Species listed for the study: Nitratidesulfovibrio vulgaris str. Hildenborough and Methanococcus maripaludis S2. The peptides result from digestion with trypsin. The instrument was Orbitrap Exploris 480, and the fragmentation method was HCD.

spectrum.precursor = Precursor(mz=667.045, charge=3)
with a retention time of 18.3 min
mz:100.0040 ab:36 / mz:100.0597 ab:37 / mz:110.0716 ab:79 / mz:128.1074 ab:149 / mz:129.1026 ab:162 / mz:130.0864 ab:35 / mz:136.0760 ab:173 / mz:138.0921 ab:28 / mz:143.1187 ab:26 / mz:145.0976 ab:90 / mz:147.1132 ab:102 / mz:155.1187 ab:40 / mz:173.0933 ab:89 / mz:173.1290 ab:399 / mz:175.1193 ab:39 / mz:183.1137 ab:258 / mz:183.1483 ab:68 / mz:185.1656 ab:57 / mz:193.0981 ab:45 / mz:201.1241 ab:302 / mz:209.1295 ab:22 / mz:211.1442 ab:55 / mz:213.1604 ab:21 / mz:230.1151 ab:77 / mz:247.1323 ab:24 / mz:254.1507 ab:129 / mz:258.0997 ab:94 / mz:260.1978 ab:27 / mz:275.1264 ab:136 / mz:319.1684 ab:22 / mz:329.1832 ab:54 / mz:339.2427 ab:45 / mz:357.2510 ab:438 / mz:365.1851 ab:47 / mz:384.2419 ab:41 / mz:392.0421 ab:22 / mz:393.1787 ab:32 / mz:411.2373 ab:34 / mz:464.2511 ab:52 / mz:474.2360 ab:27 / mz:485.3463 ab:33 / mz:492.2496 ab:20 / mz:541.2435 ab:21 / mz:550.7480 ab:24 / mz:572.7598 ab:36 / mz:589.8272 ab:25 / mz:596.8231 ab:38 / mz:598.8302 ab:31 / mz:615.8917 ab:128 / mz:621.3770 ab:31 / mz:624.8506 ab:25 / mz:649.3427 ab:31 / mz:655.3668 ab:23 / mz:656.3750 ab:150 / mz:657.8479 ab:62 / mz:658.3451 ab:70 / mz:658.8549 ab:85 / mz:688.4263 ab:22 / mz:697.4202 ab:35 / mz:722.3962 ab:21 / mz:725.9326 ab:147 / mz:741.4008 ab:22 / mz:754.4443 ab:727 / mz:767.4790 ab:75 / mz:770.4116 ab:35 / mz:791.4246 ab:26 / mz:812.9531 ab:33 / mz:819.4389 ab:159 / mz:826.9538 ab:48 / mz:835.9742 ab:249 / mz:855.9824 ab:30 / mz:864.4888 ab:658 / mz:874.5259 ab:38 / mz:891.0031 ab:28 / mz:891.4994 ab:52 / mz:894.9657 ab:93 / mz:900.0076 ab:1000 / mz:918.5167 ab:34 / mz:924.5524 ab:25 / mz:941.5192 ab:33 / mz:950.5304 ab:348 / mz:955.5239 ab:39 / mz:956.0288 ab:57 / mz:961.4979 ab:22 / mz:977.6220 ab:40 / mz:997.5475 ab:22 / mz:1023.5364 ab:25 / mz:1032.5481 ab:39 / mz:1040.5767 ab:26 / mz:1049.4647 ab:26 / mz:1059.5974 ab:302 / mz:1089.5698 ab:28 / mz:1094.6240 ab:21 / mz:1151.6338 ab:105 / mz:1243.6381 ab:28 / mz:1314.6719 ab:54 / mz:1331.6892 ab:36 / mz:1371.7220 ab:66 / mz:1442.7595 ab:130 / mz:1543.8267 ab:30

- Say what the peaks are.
  900.0076 y18++, 754.4443 y15++, 864.4888 y17++, 357.2510 y3, 173.1290 a2, 950.5304 y19++, 201.1241 b2, 183.1137 b2-H2O, 835.9742 y16++, 136.0760 imm(Y), 129.1026 y1-H2O, 725.9326 y14++, 254.1507 b3-H2O, 615.8917 y12++, 147.1132 y1, 145.0976 int. TA-CO, 173.0933 int. TA, 230.1151 int. TAG, 767.4790 y8, 183.1483 int. PL-CO, 211.1442 int. PL, 329.1832 b4, 464.2511 a5, 891.4994 y18-NH3++, 339.2427 y3-H2O, 384.2419 y8++, 977.6220 y10, 130.0864 y1-NH3, 697.4202 y13++, 411.2373 int. PGGAK, 941.5192 y19-H2O++, 485.3463 y4, 393.1787 int. TAGY, 474.2360 b5-H2O, 260.1978 y2, 492.2496 b5

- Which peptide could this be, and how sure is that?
  - VTAGYGGYPRPLPGGAKPIK (confident)

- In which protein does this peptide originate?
  Large ribosomal subunit protein eL42 (rpl44e, Q6LWK0, Methanococcus maripaludis), residues 43 to 62.